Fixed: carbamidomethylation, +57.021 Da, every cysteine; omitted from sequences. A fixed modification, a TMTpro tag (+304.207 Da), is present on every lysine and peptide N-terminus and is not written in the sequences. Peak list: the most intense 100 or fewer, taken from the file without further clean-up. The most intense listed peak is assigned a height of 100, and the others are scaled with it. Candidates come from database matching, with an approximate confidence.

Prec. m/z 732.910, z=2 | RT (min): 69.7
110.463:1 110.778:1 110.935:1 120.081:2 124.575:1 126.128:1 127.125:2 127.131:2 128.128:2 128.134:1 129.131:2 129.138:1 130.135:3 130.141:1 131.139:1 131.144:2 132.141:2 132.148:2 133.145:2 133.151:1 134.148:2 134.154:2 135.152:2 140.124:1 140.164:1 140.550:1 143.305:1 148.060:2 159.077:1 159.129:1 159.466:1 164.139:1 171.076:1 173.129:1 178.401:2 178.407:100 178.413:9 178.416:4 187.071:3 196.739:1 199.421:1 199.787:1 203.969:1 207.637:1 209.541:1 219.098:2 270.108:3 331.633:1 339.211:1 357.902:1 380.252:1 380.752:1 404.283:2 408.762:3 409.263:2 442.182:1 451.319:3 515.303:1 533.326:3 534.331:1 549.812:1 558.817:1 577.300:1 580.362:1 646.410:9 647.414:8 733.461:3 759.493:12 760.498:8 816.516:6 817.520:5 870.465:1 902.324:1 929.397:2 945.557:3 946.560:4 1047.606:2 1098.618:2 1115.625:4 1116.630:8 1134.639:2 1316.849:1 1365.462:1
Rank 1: VELLGETSIAE (99%)
Mods: only the fixed ones
Formula: C58[13C]7H110N12[15N]2O23
Monoisotopic mass: 1463.8044 Da
Explained intensity: 33%
Bond coverage: 8 of 10
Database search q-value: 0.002
Taxon: Homo sapiens
Peptide ends: one end was not made by the enzyme
Peak assignments: y1 +E at 148.060; y2 +A at 219.098; b1 +V at 404.283; b2 +E at 533.326; b3 +L at 646.410; b4 +L at 759.493; b5 +G at 816.516; b6 +E at 945.557; b8-18 at 1115.625; reporter at 126.128; reporter at 127.125; reporter at 127.131; reporter at 128.128; reporter at 128.134; reporter at 129.131; reporter at 129.138; reporter at 130.135; reporter at 130.141; reporter at 131.139; reporter at 131.144; reporter at 132.141; reporter at 132.148; reporter at 133.145; reporter at 133.151; reporter at 134.148; reporter at 134.154; reporter at 135.152; b2 iso1 at 534.331; b3 iso1 at 647.414; b4 iso1 at 760.498; b5 iso1 at 817.520

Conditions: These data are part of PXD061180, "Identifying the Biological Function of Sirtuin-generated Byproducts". The sample under study is from Homo sapiens. The study asks whether O-acetyl-ADP-ribose, a byproduct of sirtuin deacetylation, and related metabolites bind proteins. HCT116 cell lysates were treated with water or each metabolite, heated over a temperature gradient, and the soluble proteome was quantified in one TMTpro multiplex using a proteome integral solubility (PISA) assay. The runs are basic reversed-phase fractions of that single multiplex. Experimental condition: strain: HCT116; material: cell lysate; extract: soluble fraction after 48-58 °C heat gradient; multiplexed treatments: water control, O-acetyl-ADP-ribose, ADP-ribose, nicotinamide, NAD, AMP (1 mM each). Proteolysis was carried out with trypsin. Spectra were acquired by HCD fragmentation; the instrument was Orbitrap Fusion Lumos.